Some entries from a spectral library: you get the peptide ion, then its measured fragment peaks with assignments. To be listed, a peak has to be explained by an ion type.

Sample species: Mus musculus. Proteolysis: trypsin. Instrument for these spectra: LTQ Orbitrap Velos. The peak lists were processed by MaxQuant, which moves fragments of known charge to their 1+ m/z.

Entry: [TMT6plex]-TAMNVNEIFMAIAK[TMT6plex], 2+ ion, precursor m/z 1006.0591
120.08 79 imm(F)
203.09 39 int AM
214.12 42 int NV
230.17 999 tag ion
244.09 95 int NE
246.09 31 int MN
261.16 35 int IF
303.22 153 a1
331.22 368 b1
343.16 36 int VNE
350.15 45 int FMA
357.18 71 int NEI
374.26 134 a2
376.28 496 y1
384.24 40 b2-H2O
402.26 554 b2
447.31 552 y2
457.21 45 int NVNE
505.30 82 a3
533.30 463 b3
560.40 230 y3
619.34 99 a4
631.44 328 y4
647.34 820 b4
718.42 122 a5
746.41 360 b5
762.48 161 y5
860.45 238 b6
909.54 329 y6
961.50 148 a7
972.47 39 b7-NH3
989.49 953 b7
1022.62 80 y7
1102.58 363 b8
1232.63 44 b9-NH3
1249.65 349 b9
1265.71 69 y9
1380.68 179 b10
1451.73 81 b11
1478.82 41 y11
2011.12 209 p
Confidence in the match: firm

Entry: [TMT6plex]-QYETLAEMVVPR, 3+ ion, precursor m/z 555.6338
102.05 210 imm(E)
104.05 162 imm(M)
136.07 50 imm(Y)
173.09 70 int AE-CO
175.12 87 y1
187.14 60 int TL-CO
201.09 172 int AE
215.14 39 int TL
255.14 200 y2-NH3
261.09 59 int EM
272.17 364 y2
301.18 39 y5++
332.13 47 int AEM
360.16 44 int EMV
371.24 358 y3
431.19 34 int AEMV
470.31 702 y4
521.29 232 b2
601.35 775 y5
622.34 55 a3
650.33 482 b3
723.38 71 a4
730.39 719 y6
733.37 468 b4-H2O
751.38 999 b4
801.43 650 y7
836.47 53 a5
864.47 454 b5
914.51 95 y8
935.50 272 b6
1064.54 303 b7
1195.59 31 b8
Confidence in the match: firm

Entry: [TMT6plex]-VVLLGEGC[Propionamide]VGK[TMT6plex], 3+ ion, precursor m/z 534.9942
102.05 85 imm(E)
187.07 103 int GE
204.08 59 int GC[Propionamide]-CO
230.17 95 tag ion
232.08 51 int GC[Propionamide]
376.28 116 y1
428.31 91 b2
433.30 999 y2
532.37 431 y3
541.39 322 b3
654.47 255 b4
706.40 56 y4
711.50 218 b5
840.54 128 b6
897.56 291 b7
1071.60 48 b8
Confidence in the match: firm

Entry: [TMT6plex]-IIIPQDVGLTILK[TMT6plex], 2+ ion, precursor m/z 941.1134
198.13 15 int PQ-CO
226.12 56 int PQ
230.17 557 tag ion
315.26 302 a1
341.15 180 int PQD
343.26 690 b1
376.28 260 y1
428.35 101 a2
440.22 79 int PQDV
456.34 999 b2
489.36 169 y2
541.43 107 a3
569.43 564 b3
602.45 96 y3
610.33 42 int PQDVGL
703.50 147 y4
816.59 26 y5
873.61 173 y6
909.57 73 b6
972.67 108 y7
1065.65 33 b8
1087.70 59 y8
1178.74 18 b9
1312.81 511 y10
1425.90 39 y11
1881.24 70 p
Confidence in the match: firm

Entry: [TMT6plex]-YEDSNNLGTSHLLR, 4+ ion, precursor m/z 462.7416
102.05 36 imm(E)
110.07 89 imm(H)
136.08 999 imm(Y)
175.12 43 y1
269.68 96 y4++
288.20 48 y2
401.29 112 y3
538.35 120 y4
625.38 222 y5
726.43 143 y6
765.44 38 y7-H2O
783.45 523 y7
896.53 108 y8
Confidence in the match: firm

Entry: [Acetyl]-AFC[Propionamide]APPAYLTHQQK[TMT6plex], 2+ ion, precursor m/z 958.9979
110.07 36 imm(H)
120.08 523 imm(F)
195.11 52 int PP
230.17 95 tag ion
261.13 123 b2
266.15 119 int APP
332.17 74 int PAY
376.28 113 y1
407.18 49 a3
429.22 163 int PPAY
435.17 40 b3
504.34 152 y2
542.30 80 int PPAYL
573.82 45 y7++
615.37 58 y3-NH3
632.40 209 y3
697.41 47 y10-H2O++
769.46 279 y4
870.51 228 y5
983.59 146 y6
1146.65 84 y7
1217.69 67 y8
1314.75 396 y9
1411.80 999 y10
Confidence in the match: firm